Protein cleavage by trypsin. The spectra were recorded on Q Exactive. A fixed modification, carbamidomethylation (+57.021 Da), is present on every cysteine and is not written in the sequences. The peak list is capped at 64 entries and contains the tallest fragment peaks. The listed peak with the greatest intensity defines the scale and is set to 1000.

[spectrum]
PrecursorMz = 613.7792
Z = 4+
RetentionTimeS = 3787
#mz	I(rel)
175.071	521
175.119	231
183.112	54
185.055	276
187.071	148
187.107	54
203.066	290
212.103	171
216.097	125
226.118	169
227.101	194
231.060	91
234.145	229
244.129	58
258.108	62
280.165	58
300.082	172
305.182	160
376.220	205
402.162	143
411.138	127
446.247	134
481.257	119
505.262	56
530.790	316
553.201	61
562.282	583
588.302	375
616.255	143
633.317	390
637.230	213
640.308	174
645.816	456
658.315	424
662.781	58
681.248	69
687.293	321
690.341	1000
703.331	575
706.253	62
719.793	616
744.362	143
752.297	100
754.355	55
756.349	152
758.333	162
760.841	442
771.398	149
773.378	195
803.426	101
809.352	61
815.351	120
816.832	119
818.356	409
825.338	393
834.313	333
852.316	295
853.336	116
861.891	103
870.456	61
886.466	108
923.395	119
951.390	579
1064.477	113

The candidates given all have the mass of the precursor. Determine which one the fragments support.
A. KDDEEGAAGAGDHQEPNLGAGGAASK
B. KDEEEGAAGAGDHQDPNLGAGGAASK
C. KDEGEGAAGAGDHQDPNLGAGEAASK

(C)
Number of matched b and y ions: 4 for A, 4 for B and 15 for C.

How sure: confident, 99%
Peak assignments: 234.15 y2, 305.18 y3, 376.22 y4, 505.26 y5, 562.28 y6, 633.32 y7, 690.34 y8, 803.43 y9, 244.13 b2, 616.26 b6, 687.29 b7, 758.33 b8, 815.35 b9, 719.79 b15++, 825.34 b17++, 226.12 b2-H2O, 227.10 b2-NH3, 816.83 b17-NH3++, 258.11 internal-EGA